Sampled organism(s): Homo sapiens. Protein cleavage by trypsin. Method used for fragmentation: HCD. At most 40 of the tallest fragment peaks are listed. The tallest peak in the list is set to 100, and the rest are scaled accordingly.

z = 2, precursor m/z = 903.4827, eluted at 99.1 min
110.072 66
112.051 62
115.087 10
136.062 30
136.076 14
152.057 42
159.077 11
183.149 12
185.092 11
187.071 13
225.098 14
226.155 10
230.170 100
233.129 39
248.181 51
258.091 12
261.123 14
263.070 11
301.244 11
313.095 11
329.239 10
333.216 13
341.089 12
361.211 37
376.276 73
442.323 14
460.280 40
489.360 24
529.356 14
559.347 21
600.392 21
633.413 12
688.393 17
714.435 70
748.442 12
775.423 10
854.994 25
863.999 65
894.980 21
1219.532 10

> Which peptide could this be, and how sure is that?
[TMT6plex]-MVVESAY[Phospho]EVIK[TMT6plex]
Confidence: fairly confident
Runners-up: [TMT6plex]-MVVES[Phospho]AYEVIK[TMT6plex] (doubtful)
The peaks do not settle the modification site.

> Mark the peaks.
| m/z | ion |
|---|---|
| 230.170 | whole tag |
| 376.276 | y1 |
| 460.280 | b2 |
| 361.211 | b1 |
| 489.360 | y2 |
| 559.347 | b3 |
| 688.393 | b4 |
| 136.076 | immonium Y |
| 333.216 | a1 |
| 775.423 | b5 |

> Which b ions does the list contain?
b1, b2, b3, b4 and b5.

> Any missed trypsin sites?
No, none.